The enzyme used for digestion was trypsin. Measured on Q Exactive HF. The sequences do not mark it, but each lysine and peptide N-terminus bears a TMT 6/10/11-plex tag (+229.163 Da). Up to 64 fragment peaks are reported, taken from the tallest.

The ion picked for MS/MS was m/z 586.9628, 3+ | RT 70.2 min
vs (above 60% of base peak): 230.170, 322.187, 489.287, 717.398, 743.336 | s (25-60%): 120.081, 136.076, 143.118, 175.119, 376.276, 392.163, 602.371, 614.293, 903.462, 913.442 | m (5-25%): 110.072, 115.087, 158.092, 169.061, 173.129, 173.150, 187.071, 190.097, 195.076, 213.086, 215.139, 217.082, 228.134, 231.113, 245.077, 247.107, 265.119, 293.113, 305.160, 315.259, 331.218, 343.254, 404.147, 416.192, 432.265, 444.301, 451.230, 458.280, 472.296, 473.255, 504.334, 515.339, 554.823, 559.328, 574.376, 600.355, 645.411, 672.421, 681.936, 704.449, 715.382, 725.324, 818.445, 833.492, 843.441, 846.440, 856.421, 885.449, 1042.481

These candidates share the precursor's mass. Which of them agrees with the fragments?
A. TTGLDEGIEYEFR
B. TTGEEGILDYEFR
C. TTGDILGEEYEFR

A; TTGLDEGIEYEFR. Matched b and y ions by option: 15 for A, 7 for B and 10 for C.

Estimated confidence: 0.99
Ion assignments: 717.398 [b5], 743.336 [y5], 489.287 [b3], 230.170 [cleaved tag], 322.187 [y2], 903.462 [b7], 614.293 [y4], 175.119 [y1], 602.371 [b4], 120.081 [imm(F)], 136.076 [imm(Y)], 913.442 [y7], 158.092 [y1-NH3], 245.077 [internal-DE], 574.376 [a4], 305.160 [y2-NH3], 265.119 [internal-EY-CO], 293.113 [internal-EY], 725.324 [y5-H2O], 451.230 [y3], 331.218 [b1], 846.440 [b6], 432.265 [b2], 217.082 [internal-DE-CO], 187.071 [internal-EG], 1042.481 [y8], 818.445 [a6], 885.449 [b7-H2O], 856.421 [y6], 169.061 [internal-EG-H2O]